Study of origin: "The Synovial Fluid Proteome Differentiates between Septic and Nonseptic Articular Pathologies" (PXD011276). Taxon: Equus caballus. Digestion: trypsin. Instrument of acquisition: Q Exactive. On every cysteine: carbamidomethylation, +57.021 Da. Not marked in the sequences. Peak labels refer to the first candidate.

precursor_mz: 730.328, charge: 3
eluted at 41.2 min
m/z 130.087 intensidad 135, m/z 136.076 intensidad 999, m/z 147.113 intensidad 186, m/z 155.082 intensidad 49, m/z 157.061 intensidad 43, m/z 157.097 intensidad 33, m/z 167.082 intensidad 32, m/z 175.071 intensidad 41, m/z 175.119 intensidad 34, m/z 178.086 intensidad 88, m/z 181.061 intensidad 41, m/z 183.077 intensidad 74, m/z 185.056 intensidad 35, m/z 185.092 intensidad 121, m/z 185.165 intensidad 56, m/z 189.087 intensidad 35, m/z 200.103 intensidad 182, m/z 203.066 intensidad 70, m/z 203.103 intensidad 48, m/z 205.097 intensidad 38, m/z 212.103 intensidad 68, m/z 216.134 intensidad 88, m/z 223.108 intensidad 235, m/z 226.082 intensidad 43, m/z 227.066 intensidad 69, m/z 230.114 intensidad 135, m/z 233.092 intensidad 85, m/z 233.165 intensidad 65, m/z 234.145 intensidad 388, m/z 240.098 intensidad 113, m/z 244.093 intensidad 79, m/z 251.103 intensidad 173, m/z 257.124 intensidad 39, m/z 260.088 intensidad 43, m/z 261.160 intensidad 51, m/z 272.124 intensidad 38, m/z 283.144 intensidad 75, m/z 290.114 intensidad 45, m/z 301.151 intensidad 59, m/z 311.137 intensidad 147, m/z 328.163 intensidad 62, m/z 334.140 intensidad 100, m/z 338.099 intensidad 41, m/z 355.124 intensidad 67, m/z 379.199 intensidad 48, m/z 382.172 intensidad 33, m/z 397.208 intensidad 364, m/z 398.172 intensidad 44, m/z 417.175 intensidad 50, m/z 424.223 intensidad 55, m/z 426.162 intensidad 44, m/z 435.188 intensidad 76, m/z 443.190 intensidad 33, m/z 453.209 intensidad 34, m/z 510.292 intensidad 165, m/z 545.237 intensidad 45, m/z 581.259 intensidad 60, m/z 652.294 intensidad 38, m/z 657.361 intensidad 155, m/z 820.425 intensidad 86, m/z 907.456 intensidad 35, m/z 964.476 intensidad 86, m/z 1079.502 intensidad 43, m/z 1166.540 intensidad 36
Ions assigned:
y1-NH3: 130.09
imm Y: 136.08
y1: 147.11
int. DS-CO: 175.07
int. DS-H2O: 185.06
int. TT-H2O: 185.09
int. ST: 189.09
int. QA: 200.10
int. DS: 203.07
int. TT: 203.10
int. TQ-H2O: 212.10
y2-H2O: 216.13
a2: 223.11
int. TQ: 230.11
b2-H2O: 233.09
int. FL-CO: 233.17
y2: 234.15
int. QD: 244.09
b2: 251.10
int. QQ: 257.12
int. SDG: 260.09
int. FL: 261.16
int. YF-CO: 283.14
int. TQA: 301.15
int. YF: 311.14
int. QAQ: 328.16
b3-H2O: 334.14
y3-H2O: 379.20
y3: 397.21
int. SYF: 398.17
int. YFL: 424.22
b4-H2O: 435.19
int. AQQD: 443.19
y4: 510.29
b5: 581.26
b6: 652.29
y5: 657.36
y6: 820.43
y7: 907.46
y8: 964.48
y9: 1079.50
y10: 1166.54
Proposed peptides:
- YSTTQAQQDSDGSYFLYSK (prob. 99%)
Modifications: none
Molecular formula: C96H137N23O36
Bond coverage: 13 of 18
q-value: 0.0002
Stretches of unproven order: Y1-S2, T3-Q5, Q7-D9